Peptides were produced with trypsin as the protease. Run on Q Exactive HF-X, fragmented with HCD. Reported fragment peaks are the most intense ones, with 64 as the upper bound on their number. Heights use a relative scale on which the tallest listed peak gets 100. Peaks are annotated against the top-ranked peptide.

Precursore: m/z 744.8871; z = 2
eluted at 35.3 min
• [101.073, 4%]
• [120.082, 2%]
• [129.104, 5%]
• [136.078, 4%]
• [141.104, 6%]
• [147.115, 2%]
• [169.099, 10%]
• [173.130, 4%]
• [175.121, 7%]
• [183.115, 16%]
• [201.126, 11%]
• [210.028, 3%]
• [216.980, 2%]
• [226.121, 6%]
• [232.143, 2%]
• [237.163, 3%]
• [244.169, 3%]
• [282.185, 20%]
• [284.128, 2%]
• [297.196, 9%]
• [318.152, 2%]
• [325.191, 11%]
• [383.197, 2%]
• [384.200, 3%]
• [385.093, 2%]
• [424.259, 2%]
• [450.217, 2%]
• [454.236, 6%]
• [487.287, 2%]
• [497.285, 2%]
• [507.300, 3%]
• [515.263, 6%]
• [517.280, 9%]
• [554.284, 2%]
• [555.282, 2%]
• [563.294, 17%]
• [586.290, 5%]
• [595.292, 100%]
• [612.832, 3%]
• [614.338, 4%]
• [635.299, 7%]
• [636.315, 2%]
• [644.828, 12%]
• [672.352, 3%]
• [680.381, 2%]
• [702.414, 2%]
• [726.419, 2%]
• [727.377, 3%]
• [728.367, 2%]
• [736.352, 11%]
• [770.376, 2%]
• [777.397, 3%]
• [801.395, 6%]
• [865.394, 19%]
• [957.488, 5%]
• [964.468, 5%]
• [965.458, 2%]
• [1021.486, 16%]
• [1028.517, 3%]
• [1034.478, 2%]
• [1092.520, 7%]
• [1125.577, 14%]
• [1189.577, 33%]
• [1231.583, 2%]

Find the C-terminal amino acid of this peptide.
Arginine [R].

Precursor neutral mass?
Computed: 1487.760 Da. Method: (m/z − 1.00728) × 2.

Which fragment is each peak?
y1 +R at 175.12, y3 +QM(ox) at 450.22, y5 +GQ at 635.30, y6 +T at 736.35, y7 +E at 865.39, y8 +V at 964.47, y9 +G at 1021.49, y10 +A at 1092.52, y11 +P at 1189.58, y11²⁺ at 595.29, y12²⁺ +V at 644.83, b2 +VT at 201.13, y6-CH4SO at 672.35, y7-CH4SO at 801.40, y9-CH4SO at 957.49, y11-CH4SO at 1125.58, y11-CH4SO²⁺ at 563.29, y11-H2O²⁺ at 586.29, y12-CH4SO²⁺ at 612.83, y12-NH3²⁺ at 636.32, b2-H2O at 183.12, b3-H2O at 282.19, b6-H2O at 507.30, a2 at 173.13, int PA-CO at 141.10, int PA at 169.10, int PAG at 226.12, int VPAG at 325.19, int PAGVE at 454.24, int PAGVET at 555.28, Q immonium at 101.07

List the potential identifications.
VTVPAGVETGQQM(ox)R, very strong, 99%

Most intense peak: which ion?
m/z 595.292 is identified as y11²⁺, representing the last 11 residues (PAGVETGQQMR), charge 2+.